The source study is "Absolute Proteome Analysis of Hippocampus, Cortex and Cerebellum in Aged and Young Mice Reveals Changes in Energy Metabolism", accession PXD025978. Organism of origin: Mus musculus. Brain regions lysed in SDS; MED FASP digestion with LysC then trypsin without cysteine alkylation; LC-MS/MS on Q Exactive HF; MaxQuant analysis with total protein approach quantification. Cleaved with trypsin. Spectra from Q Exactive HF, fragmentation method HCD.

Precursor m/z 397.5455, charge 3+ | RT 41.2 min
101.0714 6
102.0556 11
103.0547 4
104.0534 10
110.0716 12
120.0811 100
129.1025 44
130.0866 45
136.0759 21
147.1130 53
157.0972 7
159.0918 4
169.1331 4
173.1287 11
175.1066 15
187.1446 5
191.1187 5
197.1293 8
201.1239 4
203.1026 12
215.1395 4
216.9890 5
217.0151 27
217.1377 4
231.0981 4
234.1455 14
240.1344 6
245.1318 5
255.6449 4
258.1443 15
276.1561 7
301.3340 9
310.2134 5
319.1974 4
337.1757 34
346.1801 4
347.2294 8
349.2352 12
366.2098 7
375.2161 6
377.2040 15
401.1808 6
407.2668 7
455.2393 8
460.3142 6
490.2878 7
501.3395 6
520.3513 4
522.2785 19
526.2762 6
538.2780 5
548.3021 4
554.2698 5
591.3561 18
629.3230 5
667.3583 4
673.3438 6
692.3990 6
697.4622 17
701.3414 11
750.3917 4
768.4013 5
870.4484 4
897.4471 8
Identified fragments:
ion	m/z
y1 +K	147.1130
y2 +E	276.1561
y3 +T	377.2040
y4 +L	490.2878
y8²⁺	522.2785
b3 +FAR	375.2161
b4 +Y	538.2780
b5 +Y	701.3414
y1-H2O	129.1025
y1-NH3	130.0866
y2-H2O	258.1443
a2	191.1187
a5	673.3438
LT-CO internal	187.1446
LT-H2O internal	197.1293
LT internal	215.1395
TE internal	231.0981
ARYY internal	554.2698
imm(E)	102.0556
imm(F)	120.0811
imm(Y)	136.0759
Proposed peptide: FARYYLTEK
How sure: firm
Alternative assignments: -
Mods: none; Formula: C57H83N13O15; Mass error: +1.3 ppm; Cleavages seen: 7 of 8; Organism: Mus musculus; Residues whose order the peaks leave open: A2-R3
Further peaks fit a co-eluting peptide: TTMLLSK (2+, m/z 397.23): b2 203.1026, y2 234.1455, y3 347.2294, y4 460.3142, y5 591.3561, y6 692.3990